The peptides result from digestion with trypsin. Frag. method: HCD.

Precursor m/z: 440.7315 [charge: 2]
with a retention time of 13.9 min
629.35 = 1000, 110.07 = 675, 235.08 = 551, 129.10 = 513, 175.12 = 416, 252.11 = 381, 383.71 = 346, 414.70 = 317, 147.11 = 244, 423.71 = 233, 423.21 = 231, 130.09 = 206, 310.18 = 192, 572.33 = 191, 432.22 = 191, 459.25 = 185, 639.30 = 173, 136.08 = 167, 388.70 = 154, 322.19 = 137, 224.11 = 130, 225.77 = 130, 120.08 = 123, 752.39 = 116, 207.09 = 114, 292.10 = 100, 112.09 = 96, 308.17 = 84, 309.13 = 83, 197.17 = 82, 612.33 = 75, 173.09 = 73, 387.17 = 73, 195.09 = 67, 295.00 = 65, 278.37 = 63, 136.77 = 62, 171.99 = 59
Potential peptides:
#1 NHGIHFR (99%)
Modifications: none | Molecular formula: C39H57N15O9 | Monoisotopic mass: 879.4464 Da | Error: +2.4 ppm | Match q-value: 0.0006 | Measured neutral mass: 879.448 Da
Peak annotations: y1 175.12 | y2 322.19 | y3 459.25 | y4 572.33 | y5 629.35 | y6^2 383.71 | b2 252.11 | b3 309.13 | y5-NH3 612.33 | b2-NH3 235.08 | b3-NH3 292.10 | a2 224.11 | internal HG 195.09 | internal HGI 308.17 | immonium H 110.07 | immonium R-NH3 112.09 | immonium F 120.08